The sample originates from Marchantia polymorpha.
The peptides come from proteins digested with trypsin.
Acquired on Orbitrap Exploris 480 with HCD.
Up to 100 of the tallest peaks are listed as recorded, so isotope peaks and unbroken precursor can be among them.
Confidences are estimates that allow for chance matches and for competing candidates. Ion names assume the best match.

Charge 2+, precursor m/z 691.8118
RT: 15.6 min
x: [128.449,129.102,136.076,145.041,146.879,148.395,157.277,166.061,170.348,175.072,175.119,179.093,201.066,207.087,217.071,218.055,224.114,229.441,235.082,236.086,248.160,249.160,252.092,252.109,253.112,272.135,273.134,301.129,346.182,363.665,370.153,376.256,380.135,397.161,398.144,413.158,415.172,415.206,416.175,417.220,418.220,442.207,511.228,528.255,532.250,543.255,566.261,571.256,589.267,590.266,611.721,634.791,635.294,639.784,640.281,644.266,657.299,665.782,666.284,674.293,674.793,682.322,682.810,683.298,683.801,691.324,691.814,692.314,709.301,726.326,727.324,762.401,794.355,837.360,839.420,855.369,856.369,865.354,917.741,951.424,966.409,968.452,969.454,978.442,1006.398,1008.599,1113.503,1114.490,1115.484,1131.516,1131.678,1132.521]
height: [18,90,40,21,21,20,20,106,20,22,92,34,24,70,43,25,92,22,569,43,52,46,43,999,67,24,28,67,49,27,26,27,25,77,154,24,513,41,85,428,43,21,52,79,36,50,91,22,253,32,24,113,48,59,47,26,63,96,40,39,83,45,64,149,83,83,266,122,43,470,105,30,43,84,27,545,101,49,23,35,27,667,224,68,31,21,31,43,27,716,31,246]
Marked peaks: 136.076: imm(Y), 175.119: y1, 224.114: a2, 235.082: b2-NH3, 236.086: b2-NH3 13C, 252.109: b2, 253.112: b2 13C, 272.135: y2-NH3, 273.134: internal HY-CO, 301.129: internal HY, 346.182: y3, 363.665: y7++, 397.161: b3-H2O, 398.144: b3-NH3, 415.172: b3, 416.175: b3 13C, 417.220: y4, 418.220: y4 13C, 511.228: b4-NH3, 528.255: b4, 532.250: y5, 543.255: internal HYIE, 566.261: y10++, 571.256: y6-H2O, 589.267: y6, 590.266: y6 13C, 634.791: y11++, 635.294: y11++ 13C, 657.299: b5, 682.810: p-H2O++, 683.298: p-NH3++, 683.801: p-NH3++ 13C, 691.814: p++, 692.314: p++ 13C, 709.301: y7-NH3, 726.326: y7, 727.324: y7 13C, 794.355: b6, 837.360: y8-H2O, 855.369: y8, 856.369: y8 13C, 951.424: y9-NH3, 966.409: b8, 968.452: y9, 969.454: y9 13C, 1113.503: y10-H2O, 1114.490: y10-NH3, 1115.484: y10-NH3 13C, 1131.516: y10, 1132.521: y10 13C
Candidate peptides: {"NHYIEHGDAGNR": 0.99}
Mods: none | Theoretical neutral mass: 1381.6123 Da | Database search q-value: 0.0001 | Taxon: Marchantia polymorpha